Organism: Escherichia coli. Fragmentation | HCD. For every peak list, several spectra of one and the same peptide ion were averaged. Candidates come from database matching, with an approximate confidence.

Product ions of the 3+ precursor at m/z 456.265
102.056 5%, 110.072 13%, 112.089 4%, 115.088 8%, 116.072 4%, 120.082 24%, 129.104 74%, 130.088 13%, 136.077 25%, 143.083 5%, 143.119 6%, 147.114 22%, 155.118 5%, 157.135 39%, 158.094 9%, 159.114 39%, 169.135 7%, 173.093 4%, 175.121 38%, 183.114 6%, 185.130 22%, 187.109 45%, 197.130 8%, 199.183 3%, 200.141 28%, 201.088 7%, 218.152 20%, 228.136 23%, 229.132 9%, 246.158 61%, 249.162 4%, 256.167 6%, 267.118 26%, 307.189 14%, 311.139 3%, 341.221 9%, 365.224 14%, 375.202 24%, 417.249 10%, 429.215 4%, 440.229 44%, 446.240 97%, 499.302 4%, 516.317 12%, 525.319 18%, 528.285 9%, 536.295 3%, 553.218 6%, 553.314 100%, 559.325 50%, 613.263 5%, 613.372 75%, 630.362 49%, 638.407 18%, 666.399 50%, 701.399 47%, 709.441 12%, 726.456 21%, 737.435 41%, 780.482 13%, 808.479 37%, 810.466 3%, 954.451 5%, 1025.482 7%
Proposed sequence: (+57.02)-RPEIIAAIAEAR (good); RPE(+57.02)IIAAIAEAR (speculative)
The peaks do not settle the modification site.
Modified residues: carbamidomethylation on the N-terminus
Formula: C59H103N19O18
Calculated mass: 1365.7728 Da
Explained intensity: 58%
Order not shown by the fragments: R1-E3
Annotation under the best match: b4 = 553.31, y4 = 446.24, y2 = 246.16, y5 = 559.33, b5 = 666.40, y6 = 630.36, y7 = 701.40, b3 = 440.23, b6 = 737.44, int IA-CO = 157.14, y1 = 175.12, b7 = 808.48, y3 = 375.20, int IA = 185.13, a4 = 525.32, a5 = 638.41, a7 = 780.48, a6 = 709.44, y2-NH3 = 229.13, y1-NH3 = 158.09, int AA-CO = 115.09, int AE = 201.09, int IAA = 256.17, int AA = 143.08, imm(E) = 102.06, int AE-CO = 173.09, y4-NH3 = 429.22, imm(R-NH3) = 112.09